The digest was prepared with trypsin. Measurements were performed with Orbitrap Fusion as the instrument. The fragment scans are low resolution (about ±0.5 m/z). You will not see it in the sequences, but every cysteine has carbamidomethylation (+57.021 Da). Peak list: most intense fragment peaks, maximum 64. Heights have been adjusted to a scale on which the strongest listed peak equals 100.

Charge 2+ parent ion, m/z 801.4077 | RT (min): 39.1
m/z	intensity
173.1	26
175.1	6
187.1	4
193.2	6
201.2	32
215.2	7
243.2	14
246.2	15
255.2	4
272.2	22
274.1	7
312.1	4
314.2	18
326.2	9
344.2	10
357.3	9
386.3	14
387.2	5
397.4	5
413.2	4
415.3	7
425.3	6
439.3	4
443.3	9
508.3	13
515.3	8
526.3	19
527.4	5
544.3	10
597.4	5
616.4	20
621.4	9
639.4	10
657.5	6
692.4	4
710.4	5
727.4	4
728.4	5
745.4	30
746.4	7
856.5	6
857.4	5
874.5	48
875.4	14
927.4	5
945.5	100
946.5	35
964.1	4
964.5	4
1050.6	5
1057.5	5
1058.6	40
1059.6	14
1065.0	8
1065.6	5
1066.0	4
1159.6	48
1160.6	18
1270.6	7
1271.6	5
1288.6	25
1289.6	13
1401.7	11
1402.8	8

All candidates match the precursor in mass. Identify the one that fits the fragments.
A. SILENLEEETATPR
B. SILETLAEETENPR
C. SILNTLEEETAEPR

Answer: B
b and y ion matches: 9 for A, 19 for B and 6 for C.

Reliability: 99%
Fragment ions:
173.1	a2
175.1	y1
201.2	b2
255.2	y2-17
272.2	y2
314.2	b3
386.3	y3
415.3	a4
425.3	b4-18
443.3	b4
515.3	y4
526.3	b5-18
544.3	b5
616.4	y5
639.4	b6-18
657.5	b6
692.4	y12-18^2+
710.4	b7-18
727.4	y6-18
745.4	y6
746.4	y6 isotope
856.5	y7-18
874.5	y7
875.4	y7 isotope
927.4	y8-18
945.5	y8
946.5	y8 isotope
1058.6	y9
1059.6	y9 isotope
1159.6	y10
1160.6	y10 isotope
1270.6	y11-18
1288.6	y11
1289.6	y11 isotope
1401.7	y12
1402.8	y12 isotope